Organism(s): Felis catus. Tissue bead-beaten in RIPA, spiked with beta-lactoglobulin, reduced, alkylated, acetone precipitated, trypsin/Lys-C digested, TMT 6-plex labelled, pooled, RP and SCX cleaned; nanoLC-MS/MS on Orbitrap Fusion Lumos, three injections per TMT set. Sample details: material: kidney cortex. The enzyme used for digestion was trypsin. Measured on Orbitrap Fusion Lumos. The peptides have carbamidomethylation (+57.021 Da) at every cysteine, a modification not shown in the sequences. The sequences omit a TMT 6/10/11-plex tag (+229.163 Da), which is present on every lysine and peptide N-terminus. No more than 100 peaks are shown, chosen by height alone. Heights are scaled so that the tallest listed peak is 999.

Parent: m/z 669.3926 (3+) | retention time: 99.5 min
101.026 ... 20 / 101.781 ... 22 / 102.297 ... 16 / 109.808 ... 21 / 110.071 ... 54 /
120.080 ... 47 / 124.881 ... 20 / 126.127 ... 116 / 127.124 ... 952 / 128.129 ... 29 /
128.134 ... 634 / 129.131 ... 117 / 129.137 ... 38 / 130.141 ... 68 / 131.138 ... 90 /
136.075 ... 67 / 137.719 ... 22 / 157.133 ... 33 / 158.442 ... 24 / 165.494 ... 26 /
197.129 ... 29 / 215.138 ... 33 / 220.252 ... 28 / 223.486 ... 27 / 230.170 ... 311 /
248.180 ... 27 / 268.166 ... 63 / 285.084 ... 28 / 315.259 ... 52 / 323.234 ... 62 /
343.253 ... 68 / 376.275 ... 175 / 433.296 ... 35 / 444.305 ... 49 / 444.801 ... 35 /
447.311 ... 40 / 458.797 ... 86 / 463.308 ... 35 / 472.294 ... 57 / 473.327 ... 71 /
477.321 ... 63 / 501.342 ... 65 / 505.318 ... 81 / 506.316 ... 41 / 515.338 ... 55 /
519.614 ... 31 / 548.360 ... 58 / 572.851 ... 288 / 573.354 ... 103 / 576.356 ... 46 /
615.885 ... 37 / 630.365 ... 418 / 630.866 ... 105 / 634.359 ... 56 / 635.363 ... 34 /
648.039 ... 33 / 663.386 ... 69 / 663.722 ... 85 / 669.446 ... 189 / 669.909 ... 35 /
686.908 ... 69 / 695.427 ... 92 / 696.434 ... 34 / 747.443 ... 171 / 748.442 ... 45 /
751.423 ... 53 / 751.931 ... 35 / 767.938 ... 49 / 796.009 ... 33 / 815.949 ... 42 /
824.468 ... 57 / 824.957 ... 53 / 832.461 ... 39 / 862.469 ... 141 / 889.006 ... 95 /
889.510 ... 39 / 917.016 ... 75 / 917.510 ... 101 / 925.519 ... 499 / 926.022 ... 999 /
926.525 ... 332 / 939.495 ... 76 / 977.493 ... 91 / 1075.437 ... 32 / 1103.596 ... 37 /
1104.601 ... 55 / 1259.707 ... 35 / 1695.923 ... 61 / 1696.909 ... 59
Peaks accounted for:
* 376.275 = y1
* 505.318 = y2
* 634.359 = y3
* 747.443 = y4
* 862.469 = y5
* 977.493 = y6
* 767.938 = y9(2+)
* 832.461 = y10(2+)
* 343.253 = b1
* 472.294 = b2
* 458.797 = b4(2+)
* 515.338 = b5(2+)
* 572.851 = b6(2+)
* 630.365 = b7(2+)
* 686.908 = b8(2+)
* 751.423 = b9(2+)
* 815.949 = b10(2+)
* 315.259 = a1
* 444.305 = a2
* 663.386 = parent-H2O(3+)
* 230.170 = intact tag
* 126.127 = reporter
* 127.124 = reporter
* 128.129 = reporter
* 128.134 = reporter
* 129.131 = reporter
* 129.137 = reporter
* 130.141 = reporter
* 131.138 = reporter
* 573.354 = b6(2+) iso1
* 630.866 = b7(2+) iso1
* 635.363 = y3 iso1
* 663.722 = parent-H2O(3+) iso1
* 748.442 = y4 iso1
* 751.931 = b9(2+) iso1
Suggested sequence: LEKSIDDLEEK, probability 99%
PTMs: only the fixed ones | Chemical formula: C80[13C]12H155N16[15N]3O29 | Intensity explained: 53% | Protein: Tropomyosin 1 (TPM1, A0ABI7YX75) | Location: 291-301 | Taxon: Felis catus | Observed mass: 2005.156 Da | Stretches of unproven order: K3-S4